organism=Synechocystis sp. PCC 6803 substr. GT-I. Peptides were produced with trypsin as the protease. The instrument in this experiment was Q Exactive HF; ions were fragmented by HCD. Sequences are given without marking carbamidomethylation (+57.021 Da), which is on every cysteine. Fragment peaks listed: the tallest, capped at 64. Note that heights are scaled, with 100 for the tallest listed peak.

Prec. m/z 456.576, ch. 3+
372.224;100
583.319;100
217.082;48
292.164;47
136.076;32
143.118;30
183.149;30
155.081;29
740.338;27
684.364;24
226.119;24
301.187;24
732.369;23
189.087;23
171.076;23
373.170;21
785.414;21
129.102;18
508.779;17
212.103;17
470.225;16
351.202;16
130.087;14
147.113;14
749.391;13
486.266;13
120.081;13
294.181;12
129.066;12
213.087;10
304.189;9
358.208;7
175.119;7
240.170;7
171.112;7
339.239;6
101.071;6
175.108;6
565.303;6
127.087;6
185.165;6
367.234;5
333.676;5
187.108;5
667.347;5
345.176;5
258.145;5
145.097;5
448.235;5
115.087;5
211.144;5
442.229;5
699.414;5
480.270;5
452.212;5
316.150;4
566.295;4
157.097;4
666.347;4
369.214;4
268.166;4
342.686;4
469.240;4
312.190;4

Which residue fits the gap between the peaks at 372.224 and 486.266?
A gap of 114.042 fits asparagine (N), residue mass 114.043.

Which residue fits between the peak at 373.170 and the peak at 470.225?
The spacing of 97.055 matches proline (P), whose residue mass is 97.053.

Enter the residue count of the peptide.
It contains 13 residues.

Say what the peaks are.
Imm-Q 101.07 | internal-GP-CO 127.09 | y1-H2O 129.10 | y1-NH3 130.09 | y1 147.11 | internal-GP 155.08 | internal-VG 157.10 | internal-PI-CO 183.15 | a2 189.09 | internal-PI 211.14 | internal-PN 212.10 | b2 217.08 | internal-PQ 226.12 | y2-NH3 258.15 | internal-GPI 268.17 | y5²⁺ 292.16 | internal-PIT-H2O 294.18 | internal-PIT 312.19 | b3 316.15 | y6-H2O²⁺ 333.68 | y6²⁺ 342.69 | a4 345.18 | internal-VGPI 367.23 | internal-GPIT 369.21 | y3 372.22 | b4 373.17 | a5 442.23 | b5-H2O 452.21 | y4-NH3 469.24 | b5 470.23 | y4 486.27 | b6-H2O 565.30 | y5-NH3 566.30 | b7-H2O 666.35 | y6-NH3 667.35 | b7 684.36 | b8 785.41

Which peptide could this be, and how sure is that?
TDVGPITTPNPQK
Conf.: almost certain, 99%
Also possible: none found

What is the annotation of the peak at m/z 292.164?
m/z 292.164 is y5²⁺: the last 5 residues (PNPQK), charge 2+.

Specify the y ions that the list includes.
y1, y3, y4, y5 and y6.